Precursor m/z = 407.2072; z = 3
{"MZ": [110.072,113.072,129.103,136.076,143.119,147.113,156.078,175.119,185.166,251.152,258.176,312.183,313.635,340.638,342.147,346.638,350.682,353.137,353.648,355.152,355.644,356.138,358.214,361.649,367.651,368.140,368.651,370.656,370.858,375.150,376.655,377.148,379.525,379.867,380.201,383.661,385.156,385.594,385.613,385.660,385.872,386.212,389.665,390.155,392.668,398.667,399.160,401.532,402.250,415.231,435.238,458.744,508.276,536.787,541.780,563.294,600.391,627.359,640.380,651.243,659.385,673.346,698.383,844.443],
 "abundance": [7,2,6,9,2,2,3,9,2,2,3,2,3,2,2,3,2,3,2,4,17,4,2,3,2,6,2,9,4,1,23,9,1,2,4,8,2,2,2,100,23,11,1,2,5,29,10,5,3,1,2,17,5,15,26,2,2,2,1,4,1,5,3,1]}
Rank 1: M[Oxidation]GVSRPTYHR 0.99
Chemical formula: C51H82N18O15S; Theoretical neutral mass: 1218.5928 Da; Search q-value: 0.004; Precursor neutral mass: 1218.600 Da; Stretches of unproven order: P6-Y8
Annotation:
ion	m/z
precursor-CH4SO+++	385.872
y7++	458.744
y9++	536.787
Y immonium	136.076
y1	175.119
H immonium	110.072
y8++	508.276
precursor-NH3+++	401.532
y5	673.346
y2	312.183
y6++	415.231

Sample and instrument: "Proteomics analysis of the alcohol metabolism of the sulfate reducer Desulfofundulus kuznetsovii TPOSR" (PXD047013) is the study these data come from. The sample analysed here came from Desulfofundulus sp. TPOSR. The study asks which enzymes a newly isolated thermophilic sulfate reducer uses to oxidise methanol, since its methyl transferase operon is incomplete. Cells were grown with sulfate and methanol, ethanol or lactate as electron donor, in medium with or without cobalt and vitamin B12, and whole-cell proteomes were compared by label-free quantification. Recorded for this sample: strain: TPOSR (DSM 110707); genome: GCF_011393055.1; material: cells; treatment: lactate (20 mM) as electron donor; time: mid-exponential phase. Proteolytic enzyme: trypsin. Instrument = Orbitrap Exploris 480; fragmentation = HCD.